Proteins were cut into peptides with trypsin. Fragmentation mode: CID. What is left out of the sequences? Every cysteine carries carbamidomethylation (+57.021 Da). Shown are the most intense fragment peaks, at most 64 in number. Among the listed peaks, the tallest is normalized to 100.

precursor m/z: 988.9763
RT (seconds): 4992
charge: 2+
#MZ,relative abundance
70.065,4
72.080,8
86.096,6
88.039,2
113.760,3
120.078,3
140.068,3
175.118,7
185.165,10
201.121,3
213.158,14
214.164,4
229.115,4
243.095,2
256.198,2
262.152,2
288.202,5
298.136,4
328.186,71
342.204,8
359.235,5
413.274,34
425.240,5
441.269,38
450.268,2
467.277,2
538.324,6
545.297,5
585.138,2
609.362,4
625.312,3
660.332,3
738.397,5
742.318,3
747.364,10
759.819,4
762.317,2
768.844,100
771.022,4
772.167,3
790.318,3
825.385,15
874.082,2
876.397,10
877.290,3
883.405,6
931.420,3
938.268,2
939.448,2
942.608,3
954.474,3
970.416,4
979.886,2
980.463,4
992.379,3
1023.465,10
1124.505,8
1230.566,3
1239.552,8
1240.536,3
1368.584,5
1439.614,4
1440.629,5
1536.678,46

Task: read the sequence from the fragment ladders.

Neutral precursor mass: 1975.938 Da, from m/z 988.9763 at charge 2+.

y ions in order from the C-terminus, measured from water plus a proton (19.018):
y1 175.118: +156.100 = R
y2 288.202: +113.084 = L/I
y3 359.235: +71.033 = A
y? 545.297: +186.062 = a mass that would fit W, or A + D, or E + G
y? 660.332: +115.035 = D
y? 747.364: +87.032 = S
y? 876.397: +129.033 = E
y? 1023.465: +147.068 = F
y? 1124.505: +101.040 = T
y? 1368.584: +244.079 = a mass that would fit D + E, or M(+15.99) + P
y? 1439.614: +71.030 = A
y? 1536.678: +97.064 = P
Last y ion to MH+: 440.27 = an unresolved gap

b-ion series, N-terminus onward, starting at 1.007 (a proton):
b2 213.158: +212.151 = a mass that would fit L/I + V
b3 328.186: +115.028 = D
b4 441.269: +113.083 = L/I
b5 538.324: +97.055 = P
b6 609.362: +71.038 = A
b7 738.397: +129.035 = E
b9 954.474: +216.077 = a mass that would fit D + T, or E + S
b11 1230.566: +276.092 = a mass that would fit E + F, or E + M(+15.99)

The complement of y 1124.505 lies 115.05 from b 738.397: D

The steps fix [212.151 Da]DLPAEDTFESD[186.062 Da]ALR, where a mass stands for residues that they leave open. Any L could be I.

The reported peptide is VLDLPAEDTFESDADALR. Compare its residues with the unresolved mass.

VL accounts for the 212.151 gap (calc. 212.152).
AD accounts for the 186.062 gap (calc. 186.064).
Peptide mass: 1975.937 Da (calculated).

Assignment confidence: 99%
Interpreted peaks:
768.844 y14++
328.186 b3+
1536.678 y14+
441.269 b4+
413.274 a4+
825.385 y15++
213.158 b2+
876.397 y8+
747.364 y7+
185.165 a2+
1023.465 y9+
1124.505 y10+
1239.552 y11+
342.204 int(LDL)
72.080 immonium V
175.118 y1+
86.096 immonium L/I
538.324 b5+
1368.584 y12+
738.397 b7+
359.235 y3+
288.202 y2+
1440.629 y13+ iso1
545.297 y5+
980.463 precursor-NH3++
1439.614 y13+
214.164 b2+ iso1
70.065 immonium P
229.115 int(LD)
609.362 b6+
660.332 y6+
1230.566 b11+
120.078 immonium F
954.474 b9+
201.121 int(LD-CO)
88.039 immonium D
939.448 y17++